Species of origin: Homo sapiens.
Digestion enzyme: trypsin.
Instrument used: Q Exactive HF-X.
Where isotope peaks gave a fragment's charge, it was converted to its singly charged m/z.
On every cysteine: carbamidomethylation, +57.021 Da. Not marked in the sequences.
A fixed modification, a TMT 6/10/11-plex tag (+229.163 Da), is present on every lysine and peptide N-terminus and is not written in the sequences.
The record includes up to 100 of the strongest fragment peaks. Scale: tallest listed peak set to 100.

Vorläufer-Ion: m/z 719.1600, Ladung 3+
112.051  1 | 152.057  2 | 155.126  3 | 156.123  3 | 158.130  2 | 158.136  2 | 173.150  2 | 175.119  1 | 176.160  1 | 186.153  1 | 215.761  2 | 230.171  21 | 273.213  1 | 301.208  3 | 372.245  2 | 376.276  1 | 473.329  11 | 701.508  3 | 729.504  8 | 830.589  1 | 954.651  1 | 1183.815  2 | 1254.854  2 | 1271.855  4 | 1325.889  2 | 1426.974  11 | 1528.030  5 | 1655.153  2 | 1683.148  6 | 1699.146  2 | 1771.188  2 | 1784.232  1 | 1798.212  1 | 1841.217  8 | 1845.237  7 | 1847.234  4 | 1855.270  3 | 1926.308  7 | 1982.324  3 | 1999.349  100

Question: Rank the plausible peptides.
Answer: AAKPKAAKPK
Reliability: very strong

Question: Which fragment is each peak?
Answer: cleaved tag = 230.171, a1 = 273.213, b1 = 301.208, b2 = 372.245, y1 = 376.276, y2 = 473.329, a3 = 701.508, b3 = 729.504, y3 = 830.589, int PKAAK = 954.651, b5 = 1183.815, b6 = 1254.854, b7 = 1325.889, y7 = 1426.974, a8 = 1655.153, b8 = 1683.148, y8 = 1784.232, y9 = 1855.270

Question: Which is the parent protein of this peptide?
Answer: Histone H1.5 (H1-5, P16401), residues 200 to 209.